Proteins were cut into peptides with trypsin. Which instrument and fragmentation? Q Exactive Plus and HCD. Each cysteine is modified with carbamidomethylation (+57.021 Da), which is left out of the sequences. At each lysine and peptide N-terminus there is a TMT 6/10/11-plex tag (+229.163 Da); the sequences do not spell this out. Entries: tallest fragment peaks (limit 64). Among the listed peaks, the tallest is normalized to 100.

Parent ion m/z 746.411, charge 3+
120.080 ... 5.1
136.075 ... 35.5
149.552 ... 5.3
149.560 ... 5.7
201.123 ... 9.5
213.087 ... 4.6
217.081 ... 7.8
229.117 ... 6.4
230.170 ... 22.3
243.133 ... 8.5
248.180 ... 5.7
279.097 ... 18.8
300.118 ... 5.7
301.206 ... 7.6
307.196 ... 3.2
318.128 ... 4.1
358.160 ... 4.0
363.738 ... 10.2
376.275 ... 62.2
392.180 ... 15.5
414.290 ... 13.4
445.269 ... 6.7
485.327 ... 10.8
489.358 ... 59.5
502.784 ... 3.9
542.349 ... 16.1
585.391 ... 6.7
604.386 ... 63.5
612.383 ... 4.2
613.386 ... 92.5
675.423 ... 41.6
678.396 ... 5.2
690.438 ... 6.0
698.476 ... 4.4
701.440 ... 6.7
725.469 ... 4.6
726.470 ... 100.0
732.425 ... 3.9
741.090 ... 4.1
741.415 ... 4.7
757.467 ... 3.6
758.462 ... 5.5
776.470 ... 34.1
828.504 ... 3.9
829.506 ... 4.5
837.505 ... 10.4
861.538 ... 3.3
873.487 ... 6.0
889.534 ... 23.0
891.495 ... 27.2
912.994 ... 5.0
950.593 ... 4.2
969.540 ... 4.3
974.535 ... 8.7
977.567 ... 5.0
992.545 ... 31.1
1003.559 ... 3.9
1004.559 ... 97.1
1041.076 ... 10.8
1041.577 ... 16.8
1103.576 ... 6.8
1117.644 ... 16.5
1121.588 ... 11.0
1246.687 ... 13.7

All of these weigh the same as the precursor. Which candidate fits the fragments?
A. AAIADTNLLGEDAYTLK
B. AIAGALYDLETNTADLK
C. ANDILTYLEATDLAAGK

Choice B, AIAGALYDLETNTADLK.

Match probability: 0.90
Assignments: [(376.275, "y1"), (489.358, "y2"), (604.386, "y3"), (675.423, "y4"), (776.470, "y5"), (301.206, "b1"), (414.290, "b2"), (485.327, "b3"), (542.349, "b4"), (613.386, "b5"), (726.470, "b6"), (889.534, "b7"), (1004.559, "b8"), (1117.644, "b9"), (1246.687, "b10"), (758.462, "y5-H2O"), (873.487, "y6-NH3"), (974.535, "y7-NH3"), (1103.576, "y8-NH3"), (585.391, "a5"), (698.476, "a6"), (861.538, "a7"), (201.123, "int DL-CO"), (229.117, "int DL"), (243.133, "int LE"), (279.097, "int YD"), (358.160, "int DLE"), (392.180, "int LYD"), (136.075, "imm. Y"), (230.170, "whole tag")]